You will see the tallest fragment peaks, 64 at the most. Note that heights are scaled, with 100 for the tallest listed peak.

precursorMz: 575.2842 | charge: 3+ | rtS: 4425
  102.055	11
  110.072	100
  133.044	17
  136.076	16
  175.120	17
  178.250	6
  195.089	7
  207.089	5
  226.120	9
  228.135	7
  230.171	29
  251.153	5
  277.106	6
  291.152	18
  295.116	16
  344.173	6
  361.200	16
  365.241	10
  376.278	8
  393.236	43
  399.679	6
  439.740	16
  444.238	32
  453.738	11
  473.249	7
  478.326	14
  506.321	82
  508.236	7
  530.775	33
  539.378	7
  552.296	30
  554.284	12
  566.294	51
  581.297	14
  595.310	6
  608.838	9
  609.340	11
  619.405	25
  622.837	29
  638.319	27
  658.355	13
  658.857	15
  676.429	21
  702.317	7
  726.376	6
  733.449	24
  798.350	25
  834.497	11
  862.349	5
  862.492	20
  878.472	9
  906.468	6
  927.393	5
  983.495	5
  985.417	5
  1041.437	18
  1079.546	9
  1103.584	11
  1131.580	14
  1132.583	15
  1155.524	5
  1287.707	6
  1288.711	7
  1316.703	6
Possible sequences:
1) (tmt)-YIIGGEC(cam)GHM(ox)WR	firm, 99%
Calculated monoisotopic mass: 1722.8173 Da
Precursor mass error: +7.8 ppm
Bond coverage: 11 of 11
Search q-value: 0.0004
Protein match: 4Fe-4S ferredoxin, iron-sulfur binding (Dhaf_0257, B8G0Q6)
Taxon: Desulfitobacterium hafniense
Ion assignments:
110.072 H immonium
506.321 b2
393.236 b1
444.238 y3-CH4SO
230.171 cleaved tag
638.319 y5-CH4SO
798.350 y6-CH4SO
619.405 b3
733.449 b5
676.429 b4
862.492 b6
1041.437 y9-CH4SO
175.120 y1
133.044 C(cam) immonium
136.076 Y immonium
361.200 y2
478.326 a2
581.297 y4-CH4SO
834.497 a6
102.055 E immonium
365.241 a1
1079.546 b8
702.317 y5
508.236 y3
195.089 internal-GH
228.135 internal-IGG
344.173 y2-NH3
927.393 y7-CH4SO
862.349 y6

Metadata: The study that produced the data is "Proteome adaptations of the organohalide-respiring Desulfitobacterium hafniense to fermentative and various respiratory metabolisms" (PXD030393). This sample is of Desulfitobacterium hafniense DCB-2 origin. Experimental condition: strain: DCB-2; material: cells; extract: OFF-Gel peptide fraction; fraction: 09. The proteins had been digested by trypsin. Data were collected with HCD fragmentation on Orbitrap Fusion Lumos.